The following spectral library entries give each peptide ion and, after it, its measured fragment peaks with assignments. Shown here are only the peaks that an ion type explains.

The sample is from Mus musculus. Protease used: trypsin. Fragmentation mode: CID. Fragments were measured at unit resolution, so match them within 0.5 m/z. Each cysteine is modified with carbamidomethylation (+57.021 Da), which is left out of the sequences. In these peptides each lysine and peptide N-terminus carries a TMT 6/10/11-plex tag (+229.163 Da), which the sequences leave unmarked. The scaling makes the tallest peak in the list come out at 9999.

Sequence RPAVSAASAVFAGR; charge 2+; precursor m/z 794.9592
m/z = 386.29 rel_int = 1706 label = b1
m/z = 643.84 rel_int = 1043 label = b11^2+
m/z = 723.44 rel_int = 354 label = b5-NH3
m/z = 786.28 rel_int = 9999 label = prec-H2O^2+
m/z = 882.44 rel_int = 354 label = b7
m/z = 1111.81 rel_int = 366 label = a10
m/z = 1139.73 rel_int = 1003 label = b10
m/z = 1203.72 rel_int = 9936 label = y13
m/z = 1357.83 rel_int = 475 label = b12
m/z = 1414.76 rel_int = 1077 label = b13
Estimated confidence: 99%

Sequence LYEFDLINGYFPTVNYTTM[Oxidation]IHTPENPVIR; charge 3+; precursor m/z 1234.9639
m/z = 484.34 rel_int = 1188 label = y4
m/z = 598.37 rel_int = 2042 label = y5
m/z = 635.38 rel_int = 1091 label = b3
m/z = 824.51 rel_int = 9999 label = y7
m/z = 825.48 rel_int = 6008 label = y7 13C
m/z = 897.48 rel_int = 5424 label = b5
m/z = 898.49 rel_int = 2708 label = b5 13C
m/z = 925.55 rel_int = 4689 label = y8
m/z = 926.55 rel_int = 2880 label = y8 13C
m/z = 1010.51 rel_int = 3719 label = b6
m/z = 1011.52 rel_int = 2602 label = b6 13C
m/z = 1050.38 rel_int = 3876 label = y18^2+
m/z = 1062.60 rel_int = 3605 label = y9
m/z = 1063.61 rel_int = 3027 label = y9 13C
m/z = 1123.74 rel_int = 5837 label = y19^2+ or b7
m/z = 1175.66 rel_int = 1693 label = y10
m/z = 1176.70 rel_int = 1045 label = y10 13C
m/z = 1294.73 rel_int = 1550 label = b9
m/z = 1295.78 rel_int = 1474 label = b9 13C
m/z = 1423.78 rel_int = 1059 label = y12
m/z = 1457.79 rel_int = 3174 label = b10
m/z = 1604.85 rel_int = 4799 label = b11
m/z = 1802.89 rel_int = 1531 label = b13
Estimated confidence: 99%

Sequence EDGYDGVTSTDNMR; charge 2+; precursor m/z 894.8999
m/z = 359.17 rel_int = 461 label = b1
m/z = 403.21 rel_int = 618 label = y3-NH3
m/z = 420.28 rel_int = 2118 label = y3
m/z = 474.43 rel_int = 1809 label = b2
m/z = 809.38 rel_int = 8329 label = b5
m/z = 886.07 rel_int = 5493 label = prec-H2O^2+
m/z = 962.48 rel_int = 529 label = y9-H2O
m/z = 965.58 rel_int = 747 label = b7
m/z = 980.46 rel_int = 9999 label = y9
m/z = 981.39 rel_int = 592 label = y9 13C
m/z = 1095.48 rel_int = 426 label = y10
m/z = 1297.71 rel_int = 468 label = y12-H2O
m/z = 1315.60 rel_int = 3056 label = y12
m/z = 1369.63 rel_int = 3737 label = b11
m/z = 1430.65 rel_int = 1434 label = y13
m/z = 1465.60 rel_int = 417 label = b12-H2O
m/z = 1597.62 rel_int = 526 label = b13-NH3
m/z = 1614.72 rel_int = 772 label = b13
Estimated confidence: 99%